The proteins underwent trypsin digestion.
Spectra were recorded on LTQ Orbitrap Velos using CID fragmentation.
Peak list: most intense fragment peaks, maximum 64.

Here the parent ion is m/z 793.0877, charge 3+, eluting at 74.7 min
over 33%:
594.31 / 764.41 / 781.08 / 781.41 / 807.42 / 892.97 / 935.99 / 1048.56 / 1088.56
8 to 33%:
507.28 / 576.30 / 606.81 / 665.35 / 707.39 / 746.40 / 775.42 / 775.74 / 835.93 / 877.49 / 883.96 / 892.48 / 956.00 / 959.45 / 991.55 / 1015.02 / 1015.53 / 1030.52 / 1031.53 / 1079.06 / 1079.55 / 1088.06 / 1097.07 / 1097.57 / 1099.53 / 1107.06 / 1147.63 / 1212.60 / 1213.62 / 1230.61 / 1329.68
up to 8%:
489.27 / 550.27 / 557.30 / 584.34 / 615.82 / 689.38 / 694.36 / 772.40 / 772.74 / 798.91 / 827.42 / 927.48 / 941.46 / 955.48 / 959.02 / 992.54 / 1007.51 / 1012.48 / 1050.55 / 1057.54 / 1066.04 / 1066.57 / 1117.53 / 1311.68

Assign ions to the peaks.
507.28 -> y5, 594.31 -> y6 +S, 707.39 -> y7 +I, 764.41 -> y8 +G, 877.49 -> y9 +L, 991.55 -> y10 +N, 1048.56 -> y11 +G, 1147.63 -> y12 +V, 1097.07 -> y23 2+, 557.30 -> b6, 959.45 -> b10, 1030.52 -> b11 +A, 1117.53 -> b12 +S, 1230.61 -> b13 +L, 1329.68 -> b14 +V, 489.27 -> y5-H2O, 576.30 -> y6-H2O, 689.38 -> y7-H2O, 746.40 -> y8-H2O, 1031.53 -> y11-NH3, 959.02 -> y20-NH3 2+, 1088.06 -> y23-H2O 2+, 1088.56 -> y23-NH3 2+, 941.46 -> b10-H2O, 1012.48 -> b11-H2O, 1099.53 -> b12-H2O, 1212.60 -> b13-H2O, 1311.68 -> b14-H2O, 1097.57 -> y23 2+ isotope

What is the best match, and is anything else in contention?
ALGSDLDSSLASLVGNLGISGTTTK - 0.99

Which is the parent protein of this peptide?
Clathrin coat assembly protein AP180 (SNAP91, O60641), residues 752 to 776.

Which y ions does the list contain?
y5, y6, y7, y8, y9, y10, y11, y12 and y23.

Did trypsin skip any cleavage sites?
There are none.

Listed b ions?
b6, b10, b11, b12, b13 and b14.